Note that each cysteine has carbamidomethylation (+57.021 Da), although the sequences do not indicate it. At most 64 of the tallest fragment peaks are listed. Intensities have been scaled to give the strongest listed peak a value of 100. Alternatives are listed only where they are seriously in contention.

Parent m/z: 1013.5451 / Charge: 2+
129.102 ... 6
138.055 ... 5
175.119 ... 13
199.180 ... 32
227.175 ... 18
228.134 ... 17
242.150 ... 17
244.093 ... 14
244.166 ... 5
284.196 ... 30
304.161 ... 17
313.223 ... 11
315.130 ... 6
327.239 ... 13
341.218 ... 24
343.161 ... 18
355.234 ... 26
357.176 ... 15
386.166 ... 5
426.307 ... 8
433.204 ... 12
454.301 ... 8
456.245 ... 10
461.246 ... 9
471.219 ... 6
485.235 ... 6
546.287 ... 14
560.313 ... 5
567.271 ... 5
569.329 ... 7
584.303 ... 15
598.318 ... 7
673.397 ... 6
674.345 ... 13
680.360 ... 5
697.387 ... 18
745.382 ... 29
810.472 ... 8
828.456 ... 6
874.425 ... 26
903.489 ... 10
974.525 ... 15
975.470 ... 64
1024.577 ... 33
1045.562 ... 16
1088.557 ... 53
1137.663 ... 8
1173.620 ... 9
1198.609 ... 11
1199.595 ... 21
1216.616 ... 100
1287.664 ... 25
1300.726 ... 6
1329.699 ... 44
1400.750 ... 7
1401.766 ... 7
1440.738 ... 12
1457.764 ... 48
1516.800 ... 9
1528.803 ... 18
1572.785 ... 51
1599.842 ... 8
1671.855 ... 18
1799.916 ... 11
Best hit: IIGAVDQIQLTQ[Deamidated]AQLEER (prob. 0.99)
Molecular formula: C87H148N24O31
Calculated monoisotopic mass: 2025.0742 Da
Mass error: +0.7 ppm
Share of listed intensity explained: 76%
Cleavages seen: 16 of 17
Source protein: Caveolae-associated protein 1 (CAVIN1, Q6NZI2)
Species: Homo sapiens
Measured neutral mass: 2025.076 Da
Residues the ladder does not order: none
Peak identities: 1216.616 [y(10)], 975.470 [y(8)], 1088.557 [y(9)], 1572.785 [y(13)], 1457.764 [y(12)], 1329.699 [y(11)], 199.180 [a(2)], 284.196 [b(3)], 745.382 [y(6)], 355.234 [b(4)], 874.425 [y(7)], 341.218 [int(IGAV)], 1199.595 [y(10)-NH3], 697.387 [b(7)], 343.161 [int(VDQ)], 227.175 [b(2)], 1671.855 [y(14)], 228.134 [int(GAV)], 242.150 [int(QI)], 304.161 [y(2)], 357.176 [int(DQI)], 546.287 [y(4)], 244.093 [int(DQ)], 175.119 [y(1)], 327.239 [a(4)], 674.345 [y(5)], 433.204 [y(3)], 1440.738 [y(12)-NH3], 1799.916 [y(16)], 1198.609 [y(10)-H2O], 456.245 [int(VDQI)], 426.307 [a(5)], 454.301 [b(5)], 810.472 [b(8)], 569.329 [b(6)], 485.235 [int(DQIQ)], 680.360 [b(7)-NH3]

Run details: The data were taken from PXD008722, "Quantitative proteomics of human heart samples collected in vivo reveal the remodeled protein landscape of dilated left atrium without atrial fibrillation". Source organism: Homo sapiens. Sample conditions: material: right atrium biopsy; clinical group: mitral valve regurgitation; fraction: 1. Cleavage enzyme: trypsin. Acquisition details: instrument Q Exactive, fragmentation HCD.